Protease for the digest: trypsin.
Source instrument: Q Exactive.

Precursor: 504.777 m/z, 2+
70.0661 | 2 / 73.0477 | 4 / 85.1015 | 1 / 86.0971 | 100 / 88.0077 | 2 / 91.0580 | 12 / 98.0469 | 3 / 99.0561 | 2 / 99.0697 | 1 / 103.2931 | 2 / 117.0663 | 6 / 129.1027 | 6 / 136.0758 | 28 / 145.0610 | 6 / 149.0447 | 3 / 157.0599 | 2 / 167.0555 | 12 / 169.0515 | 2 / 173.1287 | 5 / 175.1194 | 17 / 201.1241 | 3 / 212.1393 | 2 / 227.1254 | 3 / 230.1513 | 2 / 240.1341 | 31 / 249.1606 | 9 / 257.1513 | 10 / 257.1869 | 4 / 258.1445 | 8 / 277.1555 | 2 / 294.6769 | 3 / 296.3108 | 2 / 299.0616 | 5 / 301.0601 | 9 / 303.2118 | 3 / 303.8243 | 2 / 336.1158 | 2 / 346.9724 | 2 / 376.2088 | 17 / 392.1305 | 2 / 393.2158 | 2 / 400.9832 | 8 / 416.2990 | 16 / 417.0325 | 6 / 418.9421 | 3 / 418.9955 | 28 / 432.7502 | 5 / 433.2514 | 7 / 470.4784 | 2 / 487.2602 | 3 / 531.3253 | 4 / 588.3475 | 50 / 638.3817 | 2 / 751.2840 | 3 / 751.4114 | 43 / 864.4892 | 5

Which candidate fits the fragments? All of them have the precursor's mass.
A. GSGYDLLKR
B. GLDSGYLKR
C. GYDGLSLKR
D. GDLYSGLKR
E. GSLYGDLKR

The answer is GSLYGDLKR, option E. The number of matched b and y ions is 6 for A, 3 for B, 4 for C, 3 for D and 12 for E.

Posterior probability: 99%
Annotated peaks: [(86.0971, "immonium L/I"), (117.0663, "a2"), (136.0758, "immonium Y"), (145.0610, "b2"), (173.1287, "int SL-28"), (175.1194, "y1"), (201.1241, "int SL"), (230.1513, "a3"), (240.1341, "b3-18"), (249.1606, "int LY-28"), (258.1445, "b3"), (277.1555, "int LY"), (294.6769, "y5^2"), (303.2118, "y2"), (376.2088, "y6^2"), (416.2990, "y3"), (432.7502, "y7^2"), (531.3253, "y4"), (588.3475, "y5"), (751.4114, "y6"), (864.4892, "y7")]